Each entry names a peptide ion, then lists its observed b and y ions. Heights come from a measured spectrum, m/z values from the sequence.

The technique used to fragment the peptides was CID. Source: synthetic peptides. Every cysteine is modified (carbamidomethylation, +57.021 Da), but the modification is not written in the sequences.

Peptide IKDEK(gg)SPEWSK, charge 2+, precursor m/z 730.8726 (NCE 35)
BEGIN PEAKS
234.145	8 "y2"
242.186	10 "b2"
357.213	14 "b3"
420.224	40 "y3"
456.743	2 "b7²⁺"
486.256	9 "b4"
488.248	5 "y7²⁺"
521.264	1 "b8²⁺"
549.267	6 "y4"
610.283	10 "y9²⁺"
614.304	11 "b9²⁺"
646.320	70 "y5"
657.820	13 "b10²⁺"
674.331	91 "y10²⁺"
733.352	3 "y6"
815.426	37 "b6"
912.479	2 "b7"
975.489	32 "y7"
1041.521	36 "b8"
1104.532	22 "y8"
1219.559	100 "y9"
1227.600	36 "b9"
1314.632	12 "b10"
END PEAKS

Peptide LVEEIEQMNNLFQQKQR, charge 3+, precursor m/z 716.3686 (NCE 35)
BEGIN PEAKS
213.160	3 "b2"
303.178	1 "y2"
342.202	2 "b3"
471.245	4 "b4"
531.296	3 "y8²⁺"
559.331	1 "y4"
584.329	5 "b5"
588.318	6 "y9²⁺"
653.838	8 "y10²⁺"
687.390	1 "y5"
782.388	24 "y12²⁺"
834.458	2 "y6"
838.930	18 "y13²⁺"
841.430	2 "b7"
903.452	8 "y14²⁺"
922.964	1 "b15²⁺"
967.973	100 "y15²⁺"
972.471	2 "b8"
1017.507	4 "y16²⁺"
1175.628	1 "y9"
END PEAKS

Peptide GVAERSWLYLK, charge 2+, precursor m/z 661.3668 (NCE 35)
BEGIN PEAKS
228.134	1 "b3"
260.197	21 "y2"
357.177	1 "b4"
423.260	27 "y3"
450.240	5 "b8²⁺"
483.282	20 "y7²⁺"
513.278	8 "b5"
531.772	11 "b9²⁺"
536.344	12 "y4"
547.803	4 "y8²⁺"
583.322	19 "y9²⁺"
588.314	3 "b10²⁺"
600.310	5 "b6"
632.856	5 "y10²⁺"
722.424	3 "y5"
786.389	15 "b7"
809.456	7 "y6"
899.473	73 "b8"
965.557	6 "y7"
1062.537	100 "b9"
1094.599	2 "y8"
1165.636	5 "y9"
1175.621	78 "b10"
END PEAKS

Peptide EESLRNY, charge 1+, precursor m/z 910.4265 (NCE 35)
BEGIN PEAKS
452.225	4 "y3"
565.309	8 "y4"
615.310	37 "b5"
652.341	100 "y5"
729.353	42 "b6"
781.384	62 "y6"
END PEAKS